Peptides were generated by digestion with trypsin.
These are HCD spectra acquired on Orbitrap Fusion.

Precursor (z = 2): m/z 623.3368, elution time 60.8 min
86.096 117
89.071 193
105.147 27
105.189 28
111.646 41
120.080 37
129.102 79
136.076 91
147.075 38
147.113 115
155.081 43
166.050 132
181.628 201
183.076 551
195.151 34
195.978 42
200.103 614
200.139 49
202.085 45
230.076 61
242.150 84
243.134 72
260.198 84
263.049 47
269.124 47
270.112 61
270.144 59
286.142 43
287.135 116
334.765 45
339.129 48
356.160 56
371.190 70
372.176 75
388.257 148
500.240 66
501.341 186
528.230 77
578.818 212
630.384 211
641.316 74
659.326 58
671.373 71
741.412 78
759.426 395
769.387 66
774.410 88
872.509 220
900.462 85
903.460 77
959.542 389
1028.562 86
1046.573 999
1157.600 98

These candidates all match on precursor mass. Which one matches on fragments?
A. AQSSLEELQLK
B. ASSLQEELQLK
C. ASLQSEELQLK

Choice A (AQSSLEELQLK).

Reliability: confident, 99%
Identified fragments: 1046.573 y9 | 200.103 b2 | 183.076 b2-NH3 | 759.426 y6 | 959.542 y8 | 872.509 y7 | 578.818 y10-H2O++ | 630.384 y5 | 501.341 y4 | 388.257 y3 | 86.096 immonium L/I | 287.135 b3 | 147.113 y1 | 1157.600 y10-NH3 | 1028.562 y9-H2O | 242.150 int LQ | 260.198 y2 | 129.102 y1-H2O | 741.412 y6-H2O | 372.176 int LEE | 243.134 int LE | 371.190 int ELQ | 270.112 b3-NH3 | 356.160 b4-H2O | 269.124 b3-H2O